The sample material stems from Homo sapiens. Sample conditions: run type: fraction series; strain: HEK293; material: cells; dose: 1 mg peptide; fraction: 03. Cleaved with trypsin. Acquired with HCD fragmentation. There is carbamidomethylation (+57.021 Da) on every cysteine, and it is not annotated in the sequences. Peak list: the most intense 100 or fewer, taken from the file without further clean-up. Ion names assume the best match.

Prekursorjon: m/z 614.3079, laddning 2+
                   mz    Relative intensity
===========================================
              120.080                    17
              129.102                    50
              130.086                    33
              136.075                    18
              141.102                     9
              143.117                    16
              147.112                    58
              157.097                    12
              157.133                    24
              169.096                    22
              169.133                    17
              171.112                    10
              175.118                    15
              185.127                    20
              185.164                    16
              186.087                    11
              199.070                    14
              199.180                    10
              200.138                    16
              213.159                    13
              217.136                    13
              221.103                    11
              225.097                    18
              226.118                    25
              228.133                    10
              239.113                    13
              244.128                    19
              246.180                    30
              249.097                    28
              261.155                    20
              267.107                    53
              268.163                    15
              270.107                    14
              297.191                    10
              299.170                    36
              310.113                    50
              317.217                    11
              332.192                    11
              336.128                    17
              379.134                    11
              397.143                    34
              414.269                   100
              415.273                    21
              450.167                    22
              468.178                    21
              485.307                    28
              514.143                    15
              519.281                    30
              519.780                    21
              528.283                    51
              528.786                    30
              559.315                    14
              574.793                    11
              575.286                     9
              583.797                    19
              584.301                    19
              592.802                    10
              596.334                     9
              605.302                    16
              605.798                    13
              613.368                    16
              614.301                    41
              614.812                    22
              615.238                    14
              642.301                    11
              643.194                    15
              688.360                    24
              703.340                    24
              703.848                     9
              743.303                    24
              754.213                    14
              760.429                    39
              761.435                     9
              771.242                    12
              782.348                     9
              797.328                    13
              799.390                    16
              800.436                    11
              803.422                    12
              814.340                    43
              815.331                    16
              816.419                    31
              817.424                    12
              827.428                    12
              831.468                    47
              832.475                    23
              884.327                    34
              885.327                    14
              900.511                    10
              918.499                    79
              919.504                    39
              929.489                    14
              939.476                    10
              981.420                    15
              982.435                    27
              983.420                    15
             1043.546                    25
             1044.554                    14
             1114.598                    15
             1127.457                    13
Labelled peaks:
| m/z | ion |
|---|---|
| 147.112 | y1 +K |
| 246.180 | y2 +V |
| 317.217 | y3 +A |
| 414.269 | y4 +P |
| 485.307 | y5 +A |
| 760.429 | y7 +FQ |
| 831.468 | y8 +A |
| 918.499 | y9 +S |
| 528.283 | y10^2 +H |
| 310.113 | b2 +(+43.01)-EH |
| 397.143 | b3 +S |
| 468.178 | b4 +A |
| 743.303 | b6 +FQ |
| 814.340 | b7 +A |
| 982.435 | b9 +PA |
| 129.102 | y1-18 |
| 130.086 | y1-17 |
| 596.334 | y6-17 |
| 519.281 | y10-18^2 |
| 379.134 | b3-18 |
| 450.167 | b4-18 |
| 797.328 | b7-17 |
| 605.302 | p-18^2 |
| 141.102 | internal-AP-28 |
| 143.117 | internal-AV-28 |
| 169.096 | internal-AP |
| 171.112 | internal-AV |
| 225.097 | internal-HS |
| 268.163 | internal-PAV |
| 120.080 | imm. F |
| 415.273 | y4+i |
| 519.780 | y10-18^2+i |
| 528.786 | y10^2+i |
| 605.798 | p-18^2+i |
| 761.435 | y7+i |
| 832.475 | y8+i |
| 919.504 | y9+i |
Match: (+43.01)-EHSAFQAPAVK
Est. probability: 0.99
PTMs: carbamylation on the N-terminus
Chemical formula: C54H82N16O17
Calculated monoisotopic mass: 1226.6044 Da
Share of listed intensity explained: 51%
Cleavages seen: 9 of 10
Source protein: Translocating chain-associated membrane protein 1 (TRAM1, Q15629)